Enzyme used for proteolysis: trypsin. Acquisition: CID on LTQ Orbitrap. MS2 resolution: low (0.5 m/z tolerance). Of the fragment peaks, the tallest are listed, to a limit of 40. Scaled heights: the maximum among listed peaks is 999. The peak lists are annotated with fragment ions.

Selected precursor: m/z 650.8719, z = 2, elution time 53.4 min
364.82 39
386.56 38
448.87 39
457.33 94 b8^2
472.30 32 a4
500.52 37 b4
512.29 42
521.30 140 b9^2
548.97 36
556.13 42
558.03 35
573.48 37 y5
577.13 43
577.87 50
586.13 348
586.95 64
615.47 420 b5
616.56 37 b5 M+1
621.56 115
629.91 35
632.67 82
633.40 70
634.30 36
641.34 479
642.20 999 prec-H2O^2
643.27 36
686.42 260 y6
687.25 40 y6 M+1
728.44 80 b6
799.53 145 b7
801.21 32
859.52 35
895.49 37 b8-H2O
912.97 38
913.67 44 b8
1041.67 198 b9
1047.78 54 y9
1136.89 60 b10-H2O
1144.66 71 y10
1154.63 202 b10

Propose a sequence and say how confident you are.
RPFVDIANQLK
Probability: 0.99

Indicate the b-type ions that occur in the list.
b4, b5, b6, b7, b8, b9 and b10.

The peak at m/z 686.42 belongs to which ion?
What appears at m/z 686.42 is y6, namely the last 6 residues (IANQLK), charge 1+.

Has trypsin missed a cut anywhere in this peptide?
Count: 0.

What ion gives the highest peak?
The signal at m/z 642.20 corresponds to prec-H2O^2, namely the whole peptide after loss of water.